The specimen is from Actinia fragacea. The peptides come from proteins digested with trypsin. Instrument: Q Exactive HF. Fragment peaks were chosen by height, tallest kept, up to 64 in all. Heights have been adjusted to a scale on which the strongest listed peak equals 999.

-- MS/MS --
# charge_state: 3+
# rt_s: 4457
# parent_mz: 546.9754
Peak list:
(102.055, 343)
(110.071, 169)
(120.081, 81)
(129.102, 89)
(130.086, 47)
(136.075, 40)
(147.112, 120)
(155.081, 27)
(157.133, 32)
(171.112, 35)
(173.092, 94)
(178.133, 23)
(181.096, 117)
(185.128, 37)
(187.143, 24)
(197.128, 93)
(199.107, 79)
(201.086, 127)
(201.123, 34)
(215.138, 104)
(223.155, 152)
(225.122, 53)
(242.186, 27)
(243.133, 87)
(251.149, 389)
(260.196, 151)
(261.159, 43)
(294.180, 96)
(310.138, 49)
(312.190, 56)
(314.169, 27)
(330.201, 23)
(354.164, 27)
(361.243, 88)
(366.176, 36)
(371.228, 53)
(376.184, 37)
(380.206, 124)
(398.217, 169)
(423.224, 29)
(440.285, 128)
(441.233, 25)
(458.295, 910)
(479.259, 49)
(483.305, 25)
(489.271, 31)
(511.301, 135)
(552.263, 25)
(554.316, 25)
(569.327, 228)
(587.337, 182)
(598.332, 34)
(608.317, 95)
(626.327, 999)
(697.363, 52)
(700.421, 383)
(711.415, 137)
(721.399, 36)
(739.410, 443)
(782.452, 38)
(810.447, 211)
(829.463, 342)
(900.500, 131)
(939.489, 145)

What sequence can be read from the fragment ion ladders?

The neutral mass is 1637.904 Da for the 3+ precursor at m/z 546.9754.

y series, reading in from the C-terminus, initial value water plus a proton (19.018):
y1 147.112: +128.094 = K
y2 260.196: +113.084 = L/I
y3 361.243: +101.047 = T
y4 458.295: +97.052 = P
y5 587.337: +129.042 = E
y6 700.421: +113.084 = L/I
y7 829.463: +129.042 = E
y8 900.500: +71.037 = A
From the last y ion up to MH+: 738.41 = a gap that this step does not resolve

b series, N-terminal residue first, counted from a proton (1.007):
b2 251.149: +250.142 = perhaps H + L/I (order unknown)
b3 398.217: +147.068 = F
b4 511.301: +113.084 = L/I
b5 626.327: +115.026 = D
b6 739.410: +113.083 = L/I
b7 810.447: +71.037 = A
b8 939.489: +129.042 = E

What the steps support is [250.142 Da]FLDLAELEPTLK; they leave the rest open. L is written for L/I.

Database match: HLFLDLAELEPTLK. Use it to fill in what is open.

The gap of 250.142 is HL, calculated 250.143.
The peptide's calculated mass is 1637.903 Da.

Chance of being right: 0.99
Annotation: 102.055 is imm(E), 110.071 is imm(H), 120.081 is imm(F), 129.102 is y1-18, 130.086 is y1-17, 147.112 is y1, 157.133 is int(LA-28), 171.112 is int(PT-28), 173.092 is int(AE-28), 181.096 is int(PT-18), 185.128 is int(LA), 187.143 is int(TL-28), 197.128 is int(TL-18), 199.107 is int(PT), 201.086 is int(AE), 215.138 is int(TL), 223.155 is a2, 225.122 is int(EL-18), 242.186 is y2-18, 243.133 is int(EL), 251.149 is b2, 260.196 is y2, 261.159 is int(LF), 294.180 is int(PTL-18), 312.190 is int(PTL), 314.169 is int(LAE), 361.243 is y3, 376.184 is int(FLD), 380.206 is b3-18, 398.217 is b3, 440.285 is y4-18, 441.233 is int(LEPT), 458.295 is y4, 483.305 is a4, 489.271 is int(LFLD), 511.301 is b4, 569.327 is y5-18, 587.337 is y5, 598.332 is a5, 608.317 is b5-18, 626.327 is b5, 700.421 is y6, 711.415 is a6, 721.399 is b6-18, 739.410 is b6, 782.452 is a7, 810.447 is b7, 829.463 is y7, 900.500 is y8, 939.489 is b8